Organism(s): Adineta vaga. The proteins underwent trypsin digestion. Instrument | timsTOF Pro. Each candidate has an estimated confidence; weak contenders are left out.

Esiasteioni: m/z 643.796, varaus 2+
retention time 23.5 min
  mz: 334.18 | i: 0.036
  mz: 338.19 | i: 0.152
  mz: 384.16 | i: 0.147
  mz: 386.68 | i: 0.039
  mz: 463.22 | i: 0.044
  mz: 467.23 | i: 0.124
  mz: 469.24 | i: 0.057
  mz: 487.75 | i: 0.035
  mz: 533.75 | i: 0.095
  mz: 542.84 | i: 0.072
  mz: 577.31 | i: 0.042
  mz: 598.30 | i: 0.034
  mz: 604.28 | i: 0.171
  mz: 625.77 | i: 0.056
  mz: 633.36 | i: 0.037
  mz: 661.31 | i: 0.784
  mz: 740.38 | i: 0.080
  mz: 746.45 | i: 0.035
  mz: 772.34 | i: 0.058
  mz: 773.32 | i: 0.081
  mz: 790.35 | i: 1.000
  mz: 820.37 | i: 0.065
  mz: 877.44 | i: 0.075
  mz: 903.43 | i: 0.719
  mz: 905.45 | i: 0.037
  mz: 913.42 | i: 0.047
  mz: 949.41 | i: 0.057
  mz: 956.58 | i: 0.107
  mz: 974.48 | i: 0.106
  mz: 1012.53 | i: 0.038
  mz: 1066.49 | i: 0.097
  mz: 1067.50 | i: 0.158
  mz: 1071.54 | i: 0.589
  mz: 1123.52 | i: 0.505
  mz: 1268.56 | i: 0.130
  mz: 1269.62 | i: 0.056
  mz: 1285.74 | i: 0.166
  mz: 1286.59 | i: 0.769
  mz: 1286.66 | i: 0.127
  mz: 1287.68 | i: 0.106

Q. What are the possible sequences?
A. YGYLEGHEYR (almost certain, 99%)

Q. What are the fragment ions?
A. 338.19 y2, 384.16 b3, 386.68 y6-18^2, 463.22 internal-GYLE, 467.23 y3, 533.75 y8^2, 604.28 y4, 661.31 y5, 772.34 y6-18, 773.32 y6-17, 790.35 y6, 820.37 b7, 903.43 y7, 949.41 b8, 1066.49 y8, 1123.52 y9, 1286.59 parent

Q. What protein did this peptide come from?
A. Non-lysosomal glucosylceramidase (EDS130_LOCUS23686, A0A814U741, Adineta ricciae), residues 443 to 452; number of other genes with the same peptide: 7.

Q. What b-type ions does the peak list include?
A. b3, b7 and b8.

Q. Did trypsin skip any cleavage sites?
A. No missed sites.